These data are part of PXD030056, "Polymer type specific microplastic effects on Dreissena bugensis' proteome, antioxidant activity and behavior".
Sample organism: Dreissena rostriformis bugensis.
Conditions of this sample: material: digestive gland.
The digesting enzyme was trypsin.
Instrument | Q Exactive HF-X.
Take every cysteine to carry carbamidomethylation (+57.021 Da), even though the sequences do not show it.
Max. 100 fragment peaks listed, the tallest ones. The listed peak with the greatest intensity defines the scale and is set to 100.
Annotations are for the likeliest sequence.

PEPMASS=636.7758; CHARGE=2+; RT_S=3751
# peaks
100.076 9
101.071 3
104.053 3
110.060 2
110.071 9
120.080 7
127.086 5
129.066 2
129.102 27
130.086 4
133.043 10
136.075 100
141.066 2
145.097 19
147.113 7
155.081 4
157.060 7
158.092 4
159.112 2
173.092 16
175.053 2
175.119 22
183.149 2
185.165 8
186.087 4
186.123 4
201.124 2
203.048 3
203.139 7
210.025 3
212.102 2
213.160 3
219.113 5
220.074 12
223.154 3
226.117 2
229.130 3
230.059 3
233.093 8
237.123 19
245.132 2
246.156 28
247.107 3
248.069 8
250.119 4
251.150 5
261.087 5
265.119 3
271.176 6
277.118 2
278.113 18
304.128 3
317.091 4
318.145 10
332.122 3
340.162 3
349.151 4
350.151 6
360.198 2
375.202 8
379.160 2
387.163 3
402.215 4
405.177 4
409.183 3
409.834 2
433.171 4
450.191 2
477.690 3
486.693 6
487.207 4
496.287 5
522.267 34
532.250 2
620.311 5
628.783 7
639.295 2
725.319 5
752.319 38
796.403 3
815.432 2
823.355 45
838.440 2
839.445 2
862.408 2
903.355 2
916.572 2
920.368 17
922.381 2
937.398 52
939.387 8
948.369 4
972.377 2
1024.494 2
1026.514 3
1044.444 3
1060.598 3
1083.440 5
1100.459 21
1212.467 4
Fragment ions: 120.080 is imm F | 136.075 is imm Y | 145.097 is a2 | 155.081 is b2-H2O | 158.092 is y1-NH3 | 173.092 is b2 | 175.119 is y1 | 186.087 is internal-NA | 229.130 is y2-NH3 | 237.123 is internal-TY-CO | 246.156 is y2 | 247.107 is internal-TY-H2O | 250.119 is internal-YN-CO | 265.119 is internal-TY | 277.118 is internal-FE | 278.113 is internal-YN | 318.145 is b3-H2O | 349.151 is internal-YNA | 375.202 is y3 | 379.160 is internal-TYN | 433.171 is b4-NH3 | 450.191 is b4 | 522.267 is y4 | 752.319 is y6 | 823.355 is y7 | 920.368 is y8-NH3 | 937.398 is y8 | 1083.440 is y9-NH3 | 1100.459 is y9
Candidate: ATYNADDFEAR
Est. probability: 99%
PTMs: none
Chemical formula: C54H77N15O21
Theoretical neutral mass: 1271.5418 Da
Share of listed intensity explained: 62%
Protein match: hydroxyacid-oxoacid transhydrogenase (DPMN_072414, A0A9D3Z8I2)
Stretches of unproven order: A1-T2